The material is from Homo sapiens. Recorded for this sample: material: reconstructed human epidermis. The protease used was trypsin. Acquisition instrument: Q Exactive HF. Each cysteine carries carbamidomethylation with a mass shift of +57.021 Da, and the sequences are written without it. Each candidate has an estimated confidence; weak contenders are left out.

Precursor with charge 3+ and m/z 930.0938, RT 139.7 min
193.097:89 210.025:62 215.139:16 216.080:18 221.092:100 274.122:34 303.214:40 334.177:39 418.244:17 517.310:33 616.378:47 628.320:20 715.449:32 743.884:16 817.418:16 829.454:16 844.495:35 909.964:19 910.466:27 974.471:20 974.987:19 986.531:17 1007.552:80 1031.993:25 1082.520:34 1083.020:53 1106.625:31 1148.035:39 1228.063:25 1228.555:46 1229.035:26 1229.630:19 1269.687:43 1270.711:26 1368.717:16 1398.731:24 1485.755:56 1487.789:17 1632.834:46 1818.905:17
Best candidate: GYLCMTDEWFSEYVYEVVVDRK [99%]
Calculated monoisotopic mass: 2787.2560 Da
Precursor error: +1.3 ppm
Share of listed intensity explained: 78%
Organism: Homo sapiens
Observed mass: 2787.260 Da
Peak identities:
221.092	b2+
193.097	a2+
1007.552	y8+
1485.755	y12+
1083.020	y17++ isotope
616.378	y5+
1228.555	y19++ isotope
1632.834	y13+
1269.687	y10+
303.214	y2+
334.177	b3+
1148.035	y18++
844.495	y7+
274.122	internal LC
1082.520	y17++
517.310	y4+
715.449	y6+
1106.625	y9+
910.466	y14++ isotope
1228.063	y19++
1031.993	y16++
1398.731	y11+
974.471	y15++
909.964	y14++
418.244	y3+
1818.905	y14+